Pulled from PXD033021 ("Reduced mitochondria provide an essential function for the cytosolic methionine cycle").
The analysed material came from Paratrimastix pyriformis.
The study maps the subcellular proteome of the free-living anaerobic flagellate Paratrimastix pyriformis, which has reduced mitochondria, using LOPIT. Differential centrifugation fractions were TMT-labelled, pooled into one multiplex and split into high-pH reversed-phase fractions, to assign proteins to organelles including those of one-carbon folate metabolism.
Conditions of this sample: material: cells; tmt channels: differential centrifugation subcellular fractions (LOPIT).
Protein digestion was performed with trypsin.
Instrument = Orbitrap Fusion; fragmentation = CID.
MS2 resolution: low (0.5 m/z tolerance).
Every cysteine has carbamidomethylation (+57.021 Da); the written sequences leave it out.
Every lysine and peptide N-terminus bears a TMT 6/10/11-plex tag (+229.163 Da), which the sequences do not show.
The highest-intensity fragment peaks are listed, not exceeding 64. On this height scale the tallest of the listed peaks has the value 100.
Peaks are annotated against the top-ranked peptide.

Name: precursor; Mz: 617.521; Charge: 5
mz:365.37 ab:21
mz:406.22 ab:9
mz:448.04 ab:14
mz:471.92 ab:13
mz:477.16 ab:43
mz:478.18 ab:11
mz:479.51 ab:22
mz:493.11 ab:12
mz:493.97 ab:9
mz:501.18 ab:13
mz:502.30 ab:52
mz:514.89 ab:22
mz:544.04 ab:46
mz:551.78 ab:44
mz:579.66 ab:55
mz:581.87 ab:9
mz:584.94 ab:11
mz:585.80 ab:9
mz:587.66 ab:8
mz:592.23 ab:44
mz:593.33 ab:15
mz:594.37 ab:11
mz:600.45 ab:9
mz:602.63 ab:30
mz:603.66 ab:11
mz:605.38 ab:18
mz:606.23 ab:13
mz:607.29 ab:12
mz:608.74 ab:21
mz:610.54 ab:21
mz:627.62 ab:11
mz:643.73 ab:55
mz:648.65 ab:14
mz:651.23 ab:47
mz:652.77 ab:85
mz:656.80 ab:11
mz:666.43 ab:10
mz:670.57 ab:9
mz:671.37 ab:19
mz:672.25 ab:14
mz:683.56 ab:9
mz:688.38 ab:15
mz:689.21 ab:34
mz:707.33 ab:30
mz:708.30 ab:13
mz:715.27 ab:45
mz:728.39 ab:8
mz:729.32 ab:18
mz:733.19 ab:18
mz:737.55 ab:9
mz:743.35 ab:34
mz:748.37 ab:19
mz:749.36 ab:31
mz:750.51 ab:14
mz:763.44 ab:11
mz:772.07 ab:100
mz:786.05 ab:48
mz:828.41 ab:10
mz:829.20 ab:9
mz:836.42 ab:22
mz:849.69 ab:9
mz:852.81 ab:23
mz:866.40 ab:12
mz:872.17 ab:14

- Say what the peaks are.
  y3+ +ACR at 406.22; y4+ +A at 477.16; y5+ +D at 592.23; y6+ +H at 729.32; y11++ at 671.37; b5++ at 544.04; b11++ at 872.17; b13+++ +HA at 651.23; b15+++ +LY at 743.35; b16+++ +Q at 786.05; y12++ or b2+ at 715.27; b3+ or b10++ at 828.41; y4+ iso1 at 478.18; y5+ iso1 at 593.33

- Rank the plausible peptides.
  KQLEEAQQELSHALYQHDAACR 99%